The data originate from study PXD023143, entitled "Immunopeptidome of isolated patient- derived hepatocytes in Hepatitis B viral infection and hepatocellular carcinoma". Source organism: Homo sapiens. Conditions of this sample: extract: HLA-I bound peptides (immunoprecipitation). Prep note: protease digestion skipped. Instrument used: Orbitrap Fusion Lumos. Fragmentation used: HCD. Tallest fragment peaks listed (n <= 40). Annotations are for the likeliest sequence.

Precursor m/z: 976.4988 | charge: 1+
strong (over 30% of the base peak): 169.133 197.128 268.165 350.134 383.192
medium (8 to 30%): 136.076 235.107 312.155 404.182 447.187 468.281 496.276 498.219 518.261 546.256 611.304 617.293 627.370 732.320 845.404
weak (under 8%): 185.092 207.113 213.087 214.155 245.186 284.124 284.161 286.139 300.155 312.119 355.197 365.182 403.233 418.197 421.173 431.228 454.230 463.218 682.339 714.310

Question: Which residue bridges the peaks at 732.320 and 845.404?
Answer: The spacing of 113.084 matches leucine or isoleucine (L/I), whose residue mass is 113.084.

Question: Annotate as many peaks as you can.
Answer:
245.186	y2 +LL
627.370	y6
235.107	b2 +YA
350.134	b3 +D
447.187	b4 +P
546.256	b5 +V
617.293	b6 +A
732.320	b7 +D
845.404	b8 +L
714.310	b7-H2O
207.113	a2
518.261	a5
268.165	int(PVA)
284.124	int(ADP)
286.139	int(VAD)
300.155	int(ADL)
312.155	int(DPV)
383.192	int(ADPV)
496.276	int(PVADL)
136.076	immonium Y

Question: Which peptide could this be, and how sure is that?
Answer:
  YADPVADLL - 0.99

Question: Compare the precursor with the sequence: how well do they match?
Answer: The calculated m/z equals 976.4986; accordingly, the error equals +0.2 ppm.